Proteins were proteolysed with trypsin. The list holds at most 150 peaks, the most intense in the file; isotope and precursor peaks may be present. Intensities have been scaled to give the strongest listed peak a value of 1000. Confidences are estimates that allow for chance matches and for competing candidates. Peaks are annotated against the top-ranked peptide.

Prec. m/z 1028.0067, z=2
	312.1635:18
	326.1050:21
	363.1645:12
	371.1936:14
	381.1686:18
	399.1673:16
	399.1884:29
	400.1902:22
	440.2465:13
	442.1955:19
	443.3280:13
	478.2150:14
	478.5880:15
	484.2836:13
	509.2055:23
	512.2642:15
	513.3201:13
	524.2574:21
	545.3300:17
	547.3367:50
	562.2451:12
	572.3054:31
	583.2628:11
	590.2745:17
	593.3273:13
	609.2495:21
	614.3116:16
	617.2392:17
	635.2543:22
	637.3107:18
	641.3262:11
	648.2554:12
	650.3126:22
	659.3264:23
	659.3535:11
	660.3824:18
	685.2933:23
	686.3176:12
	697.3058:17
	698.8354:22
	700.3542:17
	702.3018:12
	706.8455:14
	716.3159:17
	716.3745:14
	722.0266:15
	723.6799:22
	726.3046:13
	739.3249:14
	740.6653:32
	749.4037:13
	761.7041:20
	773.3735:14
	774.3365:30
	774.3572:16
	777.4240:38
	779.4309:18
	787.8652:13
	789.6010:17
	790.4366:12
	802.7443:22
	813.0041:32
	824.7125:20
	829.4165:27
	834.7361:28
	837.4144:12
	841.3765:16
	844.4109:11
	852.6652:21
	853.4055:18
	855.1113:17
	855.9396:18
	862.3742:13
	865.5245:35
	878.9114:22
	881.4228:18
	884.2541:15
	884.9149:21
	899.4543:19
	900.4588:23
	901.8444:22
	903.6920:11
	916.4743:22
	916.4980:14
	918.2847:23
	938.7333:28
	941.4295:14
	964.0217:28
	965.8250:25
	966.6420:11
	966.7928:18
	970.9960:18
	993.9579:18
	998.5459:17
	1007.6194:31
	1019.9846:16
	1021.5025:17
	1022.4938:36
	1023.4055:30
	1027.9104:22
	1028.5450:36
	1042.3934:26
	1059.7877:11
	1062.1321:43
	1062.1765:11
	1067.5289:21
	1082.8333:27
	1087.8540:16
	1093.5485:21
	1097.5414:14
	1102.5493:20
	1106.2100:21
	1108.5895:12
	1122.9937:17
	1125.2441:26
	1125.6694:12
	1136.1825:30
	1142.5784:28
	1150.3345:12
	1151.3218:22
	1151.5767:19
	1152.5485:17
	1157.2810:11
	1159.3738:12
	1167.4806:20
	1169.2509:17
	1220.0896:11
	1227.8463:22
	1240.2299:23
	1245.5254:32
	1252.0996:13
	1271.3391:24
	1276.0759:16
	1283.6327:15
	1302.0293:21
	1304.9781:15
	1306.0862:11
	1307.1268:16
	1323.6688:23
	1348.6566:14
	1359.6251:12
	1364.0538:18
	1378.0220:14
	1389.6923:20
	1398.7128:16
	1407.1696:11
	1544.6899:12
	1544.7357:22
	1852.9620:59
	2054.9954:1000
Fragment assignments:
547.3367	y4
777.4240	y6 +TE
1021.5025	y8 +ED
641.3262	y10²⁺ +FI
698.8354	y11²⁺ +D
1852.9620	y15
399.1884	b4
512.2642	b5 +L
774.3572	b7 +FD
659.3535	y5-NH3
371.1936	a4
2054.9954	precursor
Peptide: DSPVLFDFIEDTEPFRK
Chance of being right: 90%
Modified residues: none
Formula: C95H139N21O30
Monoisotopic mass: 2053.9997 Da
Precursor error: -0.4 ppm
Explained intensity: 33%
Backbone bonds with an ion: 8 of 16
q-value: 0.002
Measured neutral mass: 2053.999 Da
Order taken from the database: D1-S2, P3-V4, F8-I9, E10-D11, T12-E13, P14-K17